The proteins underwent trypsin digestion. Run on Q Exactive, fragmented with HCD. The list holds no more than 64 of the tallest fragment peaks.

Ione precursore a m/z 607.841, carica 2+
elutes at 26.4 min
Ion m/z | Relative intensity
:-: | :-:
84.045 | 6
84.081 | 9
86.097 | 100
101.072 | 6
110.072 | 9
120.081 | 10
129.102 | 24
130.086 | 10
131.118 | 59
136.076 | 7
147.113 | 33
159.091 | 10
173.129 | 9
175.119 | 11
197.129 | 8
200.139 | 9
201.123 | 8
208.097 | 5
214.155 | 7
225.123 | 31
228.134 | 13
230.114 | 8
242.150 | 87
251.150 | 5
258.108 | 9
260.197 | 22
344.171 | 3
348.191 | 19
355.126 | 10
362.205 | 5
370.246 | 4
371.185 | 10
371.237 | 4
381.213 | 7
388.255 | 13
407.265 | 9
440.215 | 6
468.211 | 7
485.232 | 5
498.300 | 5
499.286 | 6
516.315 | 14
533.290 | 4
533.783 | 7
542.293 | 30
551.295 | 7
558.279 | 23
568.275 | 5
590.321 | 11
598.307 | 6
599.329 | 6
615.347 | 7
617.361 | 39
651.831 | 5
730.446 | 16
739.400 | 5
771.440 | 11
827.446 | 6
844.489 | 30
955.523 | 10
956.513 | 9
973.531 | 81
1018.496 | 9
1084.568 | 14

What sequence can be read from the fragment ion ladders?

Neutral precursor mass: 1213.667 Da, from m/z 607.841 at charge 2+.

Start at 19.018 (water plus a proton) and follow the y series from the C-terminus:
y1 147.113: +128.095 = K
y2 260.197: +113.084 = L/I
y3 388.255: +128.058 = Q
y4 516.315: +128.060 = Q
y5 617.361: +101.046 = T
y6 730.446: +113.085 = L/I
y7 844.489: +114.043 = N
y8 973.531: +129.042 = E
Delta mass, final y ion to intact peptide (MH+): 241.14 = maybe L/I + Q; order not shown

b ladder from the N-terminus, baseline proton = 1.007:
b2 242.150: +241.143 = maybe L/I + Q; order not shown
b4 485.232: +243.082 = maybe D + Q, or E + N, or G + W; order not shown

The steps fix <gap 241.143>ENLTQQLK, where a mass stands for residues that they leave open. Leu and Ile weigh the same, so both are written L.

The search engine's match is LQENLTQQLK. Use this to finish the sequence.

The gap of 241.143 is LQ, calculated 241.143.
The peptide's calculated mass is 1213.667 Da.

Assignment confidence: almost certain, 99%
Peak assignments:
immonium E-H2O: 84.045
immonium K-NH3: 84.081
immonium L/I: 86.097
immonium Q: 101.072
y1-H2O: 129.102
y1-NH3: 130.086
y1: 147.113
internal NL-CO: 200.139
a2: 214.155
b2-NH3: 225.123
internal NL: 228.134
internal TQ: 230.114
b2: 242.150
internal QE: 258.108
y2: 260.197
y3-H2O: 370.246
y3: 388.255
b4-NH3: 468.211
b4: 485.232
y4-H2O: 498.300
y4-NH3: 499.286
y4: 516.315
y9-H2O²⁺: 542.293
y9²⁺: 551.295
p-NH3²⁺: 599.329
y5: 617.361
y6: 730.446
y7: 844.489
y8-H2O: 955.523
y8-NH3: 956.513
y8: 973.531
y9-NH3: 1084.568